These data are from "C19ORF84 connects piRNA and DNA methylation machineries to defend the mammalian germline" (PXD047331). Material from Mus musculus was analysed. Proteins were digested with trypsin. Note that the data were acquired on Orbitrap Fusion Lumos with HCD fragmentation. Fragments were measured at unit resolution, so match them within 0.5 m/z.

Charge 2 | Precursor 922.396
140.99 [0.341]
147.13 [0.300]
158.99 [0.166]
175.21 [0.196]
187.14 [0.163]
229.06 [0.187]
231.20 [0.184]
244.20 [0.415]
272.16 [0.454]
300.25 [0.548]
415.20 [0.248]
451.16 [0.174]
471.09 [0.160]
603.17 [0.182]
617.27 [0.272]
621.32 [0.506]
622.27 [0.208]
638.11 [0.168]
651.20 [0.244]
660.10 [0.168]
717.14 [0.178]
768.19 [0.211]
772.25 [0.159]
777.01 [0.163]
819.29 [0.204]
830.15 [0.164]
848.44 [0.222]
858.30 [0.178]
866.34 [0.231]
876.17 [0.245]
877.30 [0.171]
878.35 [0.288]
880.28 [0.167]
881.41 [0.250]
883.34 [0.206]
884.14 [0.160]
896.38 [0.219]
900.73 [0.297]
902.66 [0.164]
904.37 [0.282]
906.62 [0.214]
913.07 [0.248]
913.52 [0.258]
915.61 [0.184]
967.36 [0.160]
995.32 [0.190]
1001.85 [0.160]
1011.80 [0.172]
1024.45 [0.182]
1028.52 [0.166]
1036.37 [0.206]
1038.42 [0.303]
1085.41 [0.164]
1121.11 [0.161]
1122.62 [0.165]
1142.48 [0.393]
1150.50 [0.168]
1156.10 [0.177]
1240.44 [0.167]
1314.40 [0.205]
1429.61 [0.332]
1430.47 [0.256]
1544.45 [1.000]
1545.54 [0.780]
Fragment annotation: y1 +K at 147.13; y2 +P at 244.20; y5 +FTE at 621.32; y9 at 1142.48; y12 +DGD at 1429.61; y13 +D at 1544.45; b2 +IW at 300.25; b3 +D at 415.20; a2 at 272.16; p-H2O++ at 913.52; immonium W at 158.99; y5 isotope at 622.27; y12 isotope at 1430.47; y13 isotope at 1545.54
Top candidate: IWDDGDDFC[Carbamidomethyl]VFTEPK [99%]
PTMs: carbamidomethylation on C9
Elemental formula: C83H114N18O28S
Calculated mass: 1842.7771 Da
Explained intensity: 37%
Protein match: Putative ATP-dependent RNA helicase DHX57 (Dhx57, Q6P5D3)
Position in protein: 58-72
Species: Mus musculus
Stretches of unproven order: I1-W2, D4-D6, D7-V10, F11-E13